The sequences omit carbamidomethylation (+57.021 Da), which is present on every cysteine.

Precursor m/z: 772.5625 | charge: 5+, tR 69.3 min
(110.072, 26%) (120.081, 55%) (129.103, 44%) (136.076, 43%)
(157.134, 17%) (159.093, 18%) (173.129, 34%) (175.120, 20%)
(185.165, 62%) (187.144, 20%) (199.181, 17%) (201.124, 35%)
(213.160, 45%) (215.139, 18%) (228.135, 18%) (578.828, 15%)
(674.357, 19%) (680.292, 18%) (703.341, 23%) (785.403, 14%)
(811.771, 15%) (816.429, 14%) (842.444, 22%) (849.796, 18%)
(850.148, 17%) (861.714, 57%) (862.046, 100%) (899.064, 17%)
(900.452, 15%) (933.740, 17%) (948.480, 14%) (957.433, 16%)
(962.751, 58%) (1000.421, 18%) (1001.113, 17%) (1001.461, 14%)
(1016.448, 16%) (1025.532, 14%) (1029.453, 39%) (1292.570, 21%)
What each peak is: y8 at 1029.453, y11++ at 680.292, y22+++ at 861.714, y24+++ at 933.740, y25+++ at 962.751, b2 at 213.160, b6 at 674.357, y1-H2O at 129.103, b8-H2O at 842.444, a2 at 185.165, internal-LS-CO at 173.129, internal-LS at 201.124, immonium H at 110.072, immonium F at 120.081, y22+++ 13C at 862.046
Leading candidate: VILSNM[Oxidation]VSISSEPFGHLVDDDDISDQEDHRSEEK
Match confidence: tentative
Precursor neutral mass: 3857.776 Da

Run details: Taxonomy: Homo sapiens. For digestion, trypsin was used. Spectra were acquired by HCD fragmentation.